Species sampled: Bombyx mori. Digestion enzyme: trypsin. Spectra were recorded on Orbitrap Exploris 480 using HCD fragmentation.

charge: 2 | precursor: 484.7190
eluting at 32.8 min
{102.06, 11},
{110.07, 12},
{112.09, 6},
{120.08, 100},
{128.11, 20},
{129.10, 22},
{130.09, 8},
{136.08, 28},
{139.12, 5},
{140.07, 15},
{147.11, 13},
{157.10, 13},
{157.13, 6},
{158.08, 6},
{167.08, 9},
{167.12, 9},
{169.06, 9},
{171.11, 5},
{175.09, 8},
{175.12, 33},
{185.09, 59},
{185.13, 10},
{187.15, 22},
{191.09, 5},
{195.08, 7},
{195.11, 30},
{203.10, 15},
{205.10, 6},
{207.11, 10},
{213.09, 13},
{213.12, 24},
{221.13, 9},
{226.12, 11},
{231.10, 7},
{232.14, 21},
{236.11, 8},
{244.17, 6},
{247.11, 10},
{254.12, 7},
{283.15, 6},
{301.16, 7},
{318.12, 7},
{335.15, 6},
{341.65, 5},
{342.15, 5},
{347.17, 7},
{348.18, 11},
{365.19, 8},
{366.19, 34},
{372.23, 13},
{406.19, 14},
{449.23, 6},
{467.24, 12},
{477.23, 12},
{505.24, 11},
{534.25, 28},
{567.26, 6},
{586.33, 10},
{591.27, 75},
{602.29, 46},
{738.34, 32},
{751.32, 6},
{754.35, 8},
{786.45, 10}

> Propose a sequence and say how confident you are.
ETFGGAAC[Carbamidomethyl]R (very high, 99%)

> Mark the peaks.
120.08 [Imm-F], 591.27 [y6], 175.12 [y1], 738.34 [y7], 534.25 [y5], 203.10 [a2], 406.19 [y3], 213.09 [b2-18], 477.23 [y4], 102.06 [a1], 231.10 [b2], 318.12 [y2-17], 335.15 [y2], 112.09 [Imm-R-17]